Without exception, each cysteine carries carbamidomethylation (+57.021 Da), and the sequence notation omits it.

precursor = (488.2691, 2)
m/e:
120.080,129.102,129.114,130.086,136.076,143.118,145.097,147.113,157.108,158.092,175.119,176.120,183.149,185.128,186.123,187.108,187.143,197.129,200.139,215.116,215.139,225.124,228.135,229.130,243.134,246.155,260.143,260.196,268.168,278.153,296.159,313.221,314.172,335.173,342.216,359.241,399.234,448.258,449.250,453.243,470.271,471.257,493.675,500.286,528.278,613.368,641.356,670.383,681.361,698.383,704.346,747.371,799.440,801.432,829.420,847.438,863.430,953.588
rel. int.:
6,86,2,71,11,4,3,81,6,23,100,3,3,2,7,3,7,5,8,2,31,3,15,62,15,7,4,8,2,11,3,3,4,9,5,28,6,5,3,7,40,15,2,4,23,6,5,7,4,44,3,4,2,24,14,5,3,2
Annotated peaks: 147.113: y1 +K, 278.153: y2 +M, 335.173: y3 +G, 448.258: y4 +L, 399.234: b3 +RIE, 528.278: b4 +E, 641.356: b5 +L, 698.383: b6 +G, 829.420: b7 +M, 129.102: y1-H2O, 130.086: y1-NH3, 260.143: y2-H2O, 681.361: b6-NH3, 129.114: a1, 613.368: a5, 670.383: a6, 801.432: a7
Candidates, best first:
1. RIEELGMK - very strong
Molecular formula: C41H74N12O13S
Calculated mass: 974.5219 Da
Precursor error: +1.8 ppm
Bonds covered: 5 of 7
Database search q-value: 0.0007
Precursor neutral mass: 974.524 Da
Order not fixed by the main ion series: R1-E3

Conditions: The peptides result from digestion with trypsin. Measured on Q Exactive HF (HCD).